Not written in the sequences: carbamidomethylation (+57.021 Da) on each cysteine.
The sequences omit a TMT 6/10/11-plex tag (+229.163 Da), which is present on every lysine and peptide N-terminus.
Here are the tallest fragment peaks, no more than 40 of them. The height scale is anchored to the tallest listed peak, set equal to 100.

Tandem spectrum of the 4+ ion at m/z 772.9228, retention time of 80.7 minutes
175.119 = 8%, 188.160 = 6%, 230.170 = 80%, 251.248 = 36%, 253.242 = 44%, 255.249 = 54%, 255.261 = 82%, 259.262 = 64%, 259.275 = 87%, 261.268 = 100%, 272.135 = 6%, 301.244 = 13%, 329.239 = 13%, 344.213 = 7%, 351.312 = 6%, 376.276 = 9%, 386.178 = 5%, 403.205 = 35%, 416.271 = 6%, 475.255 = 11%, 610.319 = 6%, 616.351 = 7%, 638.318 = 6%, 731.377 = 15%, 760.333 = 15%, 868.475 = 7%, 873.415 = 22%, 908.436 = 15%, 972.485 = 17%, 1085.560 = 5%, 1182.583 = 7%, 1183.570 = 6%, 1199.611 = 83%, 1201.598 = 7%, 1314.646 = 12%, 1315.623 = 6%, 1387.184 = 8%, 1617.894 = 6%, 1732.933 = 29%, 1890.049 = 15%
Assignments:
- 175.119: y1 +R
- 403.205: y3 +NN
- 760.333: y6 +QND
- 873.415: y7 +I
- 972.485: y8 +V
- 1085.560: y9 +I
- 1199.611: y10 +N
- 1314.646: y11 +N[Deamidated]
- 329.239: b1 +V
- 416.271: b2 +S
- 616.351: b4 +AE
- 731.377: b5 +D
- 1890.049: b12
- 272.135: y2-NH3
- 386.178: y3-NH3
- 1182.583: y10-NH3
- 301.244: a1
- 230.170: intact tag
Putative peptide: VSAEDKGTGNKN[Deamidated]NIVIQNDNNR
How sure: probable, 95%
Monoisotopic mass: 3087.6517 Da; Bond coverage: 12 of 21; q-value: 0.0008; Neutral mass: 3087.662 Da; Stretches of unproven order: A3-E4, K6-K11, Q17-D19

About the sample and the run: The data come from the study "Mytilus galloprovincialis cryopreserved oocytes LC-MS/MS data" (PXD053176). This sample is of Mytilus galloprovincialis origin. The sample: material: oocytes; multiplexed conditions: seawater control, DMSO 1.5 M, ethylene glycol 1.5 M, each cryoprotectant with flash freezing or monitored slow freezing; fraction: 4. Digested with trypsin. Instrument for these spectra: LTQ Orbitrap Elite.